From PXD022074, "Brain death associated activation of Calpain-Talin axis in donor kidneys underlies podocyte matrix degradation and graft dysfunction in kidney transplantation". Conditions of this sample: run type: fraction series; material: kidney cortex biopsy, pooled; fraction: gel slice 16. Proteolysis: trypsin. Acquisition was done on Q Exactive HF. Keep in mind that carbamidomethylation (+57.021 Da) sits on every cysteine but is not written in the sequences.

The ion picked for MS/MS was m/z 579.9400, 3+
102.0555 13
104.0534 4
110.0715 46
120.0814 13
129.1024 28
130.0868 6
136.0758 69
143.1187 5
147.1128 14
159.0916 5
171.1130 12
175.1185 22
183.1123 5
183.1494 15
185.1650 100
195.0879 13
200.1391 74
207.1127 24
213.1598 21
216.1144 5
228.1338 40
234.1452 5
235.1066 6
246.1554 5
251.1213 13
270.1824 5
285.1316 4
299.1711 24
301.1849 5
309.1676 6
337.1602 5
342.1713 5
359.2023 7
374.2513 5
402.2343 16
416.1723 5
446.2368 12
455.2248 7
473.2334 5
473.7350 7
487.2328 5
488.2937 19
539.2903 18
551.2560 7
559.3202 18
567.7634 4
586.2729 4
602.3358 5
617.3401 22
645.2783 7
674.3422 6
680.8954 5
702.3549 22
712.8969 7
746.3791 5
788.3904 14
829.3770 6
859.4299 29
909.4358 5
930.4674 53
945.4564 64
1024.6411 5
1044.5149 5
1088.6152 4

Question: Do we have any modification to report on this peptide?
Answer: No, none.

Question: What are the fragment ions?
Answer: Imm-E (102.0555); Imm-M (104.0534); Imm-H (110.0715); Imm-F (120.0814); Imm-Y (136.0758); y1 (175.1185); y2 (246.1554); a2 (251.1213); internal GIQ (299.1711); y5²⁺ (309.1676); y3 (374.2513); b3 (416.1723); y7²⁺ (455.2248); y12³⁺ (487.2328); y4 (488.2937); y9-H2O²⁺ (567.7634); b5 (586.2729); y5 (617.3401); y6 (746.3791); b7 (829.3770); y7 (909.4358)

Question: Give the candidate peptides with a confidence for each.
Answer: MFHGIQDYEENKAR [99%]